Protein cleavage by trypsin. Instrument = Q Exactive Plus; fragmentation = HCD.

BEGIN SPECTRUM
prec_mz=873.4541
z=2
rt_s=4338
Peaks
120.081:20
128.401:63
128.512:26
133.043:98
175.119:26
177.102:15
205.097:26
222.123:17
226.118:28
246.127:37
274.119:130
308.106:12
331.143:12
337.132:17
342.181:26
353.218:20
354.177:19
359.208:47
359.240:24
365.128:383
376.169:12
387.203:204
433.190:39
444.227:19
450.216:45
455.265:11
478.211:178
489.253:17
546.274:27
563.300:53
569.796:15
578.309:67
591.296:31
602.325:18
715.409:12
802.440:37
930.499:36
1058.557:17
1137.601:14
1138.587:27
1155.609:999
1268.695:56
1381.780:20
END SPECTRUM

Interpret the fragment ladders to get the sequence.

For the precursor at m/z 873.4541 in charge state 2+, the neutral mass is 1744.894 Da.

y-ion ladder, read starting at the C-terminus, from H2O plus a proton (19.018):
y1 175.119: +156.101 = R
y3 359.240: +184.121 = a gap, perhaps A + L/I
y5 602.325: +243.085 = a gap, perhaps D + Q, or E + N, or G + W
y6 715.409: +113.084 = L/I
y7 802.440: +87.031 = S
y8 930.499: +128.059 = Q
y9 1058.557: +128.058 = Q
y10 1155.609: +97.052 = P
y11 1268.695: +113.086 = L/I
y12 1381.780: +113.085 = L/I
Gap between the last y ion and the whole peptide (MH+): 364.12 = a gap of unknown composition

Reading the b ions from the N-terminus, with a proton (1.007) as the start:
b2 205.097: +204.090 = a gap, perhaps F + G
b3 365.128: +160.031 = C(+57.02)
b4 478.211: +113.083 = L/I
b5 591.296: +113.085 = L/I

Result: {204.090}C(cam)LLPQQSL{243.085}{184.121}R, incomplete where a mass is shown. Read L as L or I.

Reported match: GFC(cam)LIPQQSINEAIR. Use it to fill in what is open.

GF weighs 204.090, for the gap of 204.090.
NE weighs 243.086, for the gap of 243.085.
AI weighs 184.121, for the gap of 184.121.
Total: 1744.893 Da calculated, 1744.894 Da from the precursor.

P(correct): 99%
Fragment matches: y1 at 175.12; y3 at 359.24; y5 at 602.33; y6 at 715.41; y7 at 802.44; y8 at 930.50; y9 at 1058.56; y10 at 1155.61; y10++ at 578.31; y11 at 1268.70; y12 at 1381.78; b2 at 205.10; b3 at 365.13; b4 at 478.21; b5 at 591.30; y10-H2O at 1137.60; y10-NH3 at 1138.59; y10-NH3++ at 569.80; a2 at 177.10; a3 at 337.13; a4 at 450.22; a5 at 563.30; int. PQ at 226.12; int. C(cam)L-CO at 246.13; int. C(cam)L at 274.12; int. FC(cam) at 308.11; int. PQQ at 354.18; int. C(cam)LI at 387.20; F immonium at 120.08; C(cam) immonium at 133.04